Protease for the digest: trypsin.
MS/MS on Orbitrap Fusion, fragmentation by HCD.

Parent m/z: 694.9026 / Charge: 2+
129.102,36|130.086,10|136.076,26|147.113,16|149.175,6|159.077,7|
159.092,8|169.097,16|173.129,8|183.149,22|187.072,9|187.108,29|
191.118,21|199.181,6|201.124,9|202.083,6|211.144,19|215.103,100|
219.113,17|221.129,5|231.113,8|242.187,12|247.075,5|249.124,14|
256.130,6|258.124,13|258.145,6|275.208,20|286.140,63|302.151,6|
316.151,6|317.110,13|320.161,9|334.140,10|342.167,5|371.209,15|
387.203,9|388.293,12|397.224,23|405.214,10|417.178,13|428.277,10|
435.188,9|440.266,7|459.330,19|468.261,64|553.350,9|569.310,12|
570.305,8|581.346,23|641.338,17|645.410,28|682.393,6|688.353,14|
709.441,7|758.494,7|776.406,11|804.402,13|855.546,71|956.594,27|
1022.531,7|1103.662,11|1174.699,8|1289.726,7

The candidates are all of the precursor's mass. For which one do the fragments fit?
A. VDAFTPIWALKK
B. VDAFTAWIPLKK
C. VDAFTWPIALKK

Candidate A.

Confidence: 99%
Peak labels: 129.102 [y1-18], 130.086 [y1-17], 147.113 [y1], 159.077 [internal-DA-28], 159.092 [imm. W], 183.149 [internal-PI-28], 187.072 [internal-DA], 187.108 [a2], 191.118 [internal-AF-28], 211.144 [internal-PI], 215.103 [b2], 219.113 [internal-AF], 221.129 [internal-FT-28], 231.113 [internal-FT-18], 242.187 [internal-LK], 249.124 [internal-FT], 258.124 [internal-WA], 258.145 [a3], 275.208 [y2], 286.140 [b3], 302.151 [internal-AFT-18], 320.161 [internal-AFT], 334.140 [internal-DAF], 371.209 [internal-IWA], 388.293 [y3], 397.224 [internal-PIW], 428.277 [y7^2+], 435.188 [internal-DAFT], 459.330 [y4], 468.261 [internal-PIWA], 581.346 [internal-PIWAL], 645.410 [y5], 709.441 [internal-PIWALK], 758.494 [y6], 855.546 [y7], 956.594 [y8], 1103.662 [y9], 1174.699 [y10], 1289.726 [y11]